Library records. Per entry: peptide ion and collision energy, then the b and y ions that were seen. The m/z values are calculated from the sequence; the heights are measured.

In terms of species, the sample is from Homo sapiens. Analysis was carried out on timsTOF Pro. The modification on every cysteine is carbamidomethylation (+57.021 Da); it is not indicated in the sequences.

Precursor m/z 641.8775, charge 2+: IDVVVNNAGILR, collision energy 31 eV
peak 229.118 I=246 b2
peak 288.203 I=647 y2
peak 328.187 I=999 b3
peak 427.255 I=619 b4
peak 458.309 I=415 y4
peak 526.324 I=295 b5
peak 529.346 I=703 y5
peak 643.389 I=183 y6
peak 754.409 I=134 b7
peak 757.432 I=260 y7
peak 856.500 I=823 y8
peak 882.468 I=63 b9
peak 955.568 I=647 y9
peak 995.552 I=464 b10
peak 1054.637 I=492 y10
peak 1169.664 I=70 y11

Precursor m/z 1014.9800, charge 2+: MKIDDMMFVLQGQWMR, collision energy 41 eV
peak 260.143 I=666 b2
peak 306.159 I=783 y2
peak 488.254 I=90 b4
peak 492.239 I=225 y3
peak 603.281 I=333 b5
peak 620.297 I=99 y4
peak 677.319 I=315 y5
peak 734.321 I=396 b6
peak 805.377 I=90 y6
peak 865.362 I=369 b7
peak 918.461 I=576 y7
peak 1012.430 I=999 b8
peak 1017.530 I=657 y8
peak 1111.498 I=387 b9
peak 1164.598 I=423 y9
peak 1352.641 I=360 b11
peak 1426.679 I=225 y11
peak 1537.721 I=180 b13
peak 1656.733 I=306 y13

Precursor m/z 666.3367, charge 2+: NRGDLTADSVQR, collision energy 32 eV
peak 443.200 I=267 b4
peak 489.278 I=999 y4
peak 604.305 I=534 y5
peak 657.331 I=534 b6
peak 843.396 I=564 b8
peak 889.474 I=415 y8
peak 1029.496 I=228 b10
peak 1061.522 I=208 y10

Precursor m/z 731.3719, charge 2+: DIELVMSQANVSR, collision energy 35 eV
peak 229.118 I=500 b2
peak 262.151 I=214 y2
peak 358.161 I=571 b3
peak 361.219 I=204 y3
peak 471.245 I=999 b4
peak 475.262 I=122 y4
peak 546.299 I=194 y5
peak 570.313 I=530 b5
peak 674.358 I=408 y6
peak 761.390 I=265 y7
peak 892.431 I=652 y8
peak 991.499 I=459 y9
peak 1104.583 I=92 y10
peak 1233.626 I=469 y11